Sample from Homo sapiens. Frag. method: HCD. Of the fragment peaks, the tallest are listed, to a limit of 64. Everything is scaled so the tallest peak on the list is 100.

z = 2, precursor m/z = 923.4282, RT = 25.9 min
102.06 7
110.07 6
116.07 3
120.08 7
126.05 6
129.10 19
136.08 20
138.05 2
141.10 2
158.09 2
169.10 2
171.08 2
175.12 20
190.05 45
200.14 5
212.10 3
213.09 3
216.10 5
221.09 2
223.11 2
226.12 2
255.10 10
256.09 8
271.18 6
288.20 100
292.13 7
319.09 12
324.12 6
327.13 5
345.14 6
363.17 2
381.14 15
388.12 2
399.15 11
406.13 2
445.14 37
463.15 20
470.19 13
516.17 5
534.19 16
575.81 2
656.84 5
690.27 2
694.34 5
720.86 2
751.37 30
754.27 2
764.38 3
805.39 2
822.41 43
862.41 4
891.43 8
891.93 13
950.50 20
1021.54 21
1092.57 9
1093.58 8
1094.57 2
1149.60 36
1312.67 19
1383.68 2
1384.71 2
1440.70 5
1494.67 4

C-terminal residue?
Arginine, R.

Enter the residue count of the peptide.
18 residues long.

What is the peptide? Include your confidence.
[Acetyl]-M[Oxidation]ESGAYGAAKAGGSFDLR
Posterior probability: 0.99
Other contenders: none in contention

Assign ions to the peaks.
imm. E 102.06
imm. F 120.08
imm. Y 136.08
y1-NH3+ 158.09
y1+ 175.12
b1+ 190.05
AK internal 200.14
SGA internal 216.10
YG internal 221.09
b2-CH4SO+ 255.10
y2-NH3+ 271.18
y2+ 288.20
GAY internal 292.13
b2+ 319.09
ESGA internal 345.14
AYGA internal 363.17
b3-H2O+ 388.12
b4-CH4SO+ 399.15
b3+ 406.13
b4-H2O+ 445.14
b4+ 463.15
b5-CH4SO+ 470.19
b5-H2O+ 516.17
b5+ 534.19
y13++ 656.84
b7-CH4SO+ 690.27
y6+ 694.34
y15++ 720.86
y7+ 751.37
b7+ 754.27
y16++ 764.38
y8-NH3+ 805.39
y8+ 822.41
precursor-CH4SO++ 891.43
precursor-CH4SO++ M+1 891.93
y9+ 950.50
y10+ 1021.54
y11+ 1092.57
y12+ 1149.60
y13+ 1312.67
y14+ 1383.68
y15+ 1440.70

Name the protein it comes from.
Synaptogyrin-2 (SYNGR2, O43760), residues 1 to 18.